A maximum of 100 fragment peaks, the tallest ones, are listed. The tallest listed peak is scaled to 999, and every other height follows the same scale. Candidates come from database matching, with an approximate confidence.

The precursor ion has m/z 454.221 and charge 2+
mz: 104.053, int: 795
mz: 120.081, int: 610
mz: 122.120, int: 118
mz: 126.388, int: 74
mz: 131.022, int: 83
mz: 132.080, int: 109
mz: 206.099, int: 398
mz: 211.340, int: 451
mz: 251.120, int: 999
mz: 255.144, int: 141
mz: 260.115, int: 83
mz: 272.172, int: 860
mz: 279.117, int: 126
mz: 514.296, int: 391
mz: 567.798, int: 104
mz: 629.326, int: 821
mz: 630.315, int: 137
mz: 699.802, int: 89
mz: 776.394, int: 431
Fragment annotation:
* 272.172 = y2 +PR
* 514.296 = y4 +IE
* 629.326 = y5 +D
* 776.394 = y6 +F
* 279.117 = b2 +MF
* 255.144 = y2-NH3
* 251.120 = a2
* 104.053 = Imm-M
* 120.081 = Imm-F
Peptide matches:
#1 MFDIEPR 0.99
Backbone bonds with an ion: 4 of 6
Source protein: Phosphate acetyltransferase (pta, P39646)
Position in protein: 191-197
Protein's organism: Bacillus subtilis
Neutral mass: 906.427 Da

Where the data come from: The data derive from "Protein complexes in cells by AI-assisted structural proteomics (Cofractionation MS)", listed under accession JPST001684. Sample from Bacillus subtilis subsp. subtilis str. 168. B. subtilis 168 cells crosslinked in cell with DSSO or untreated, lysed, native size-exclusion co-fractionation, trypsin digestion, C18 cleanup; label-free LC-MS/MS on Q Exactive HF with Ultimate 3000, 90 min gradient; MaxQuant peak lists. Conditions of this sample: strain: 168. The sample was digested using trypsin.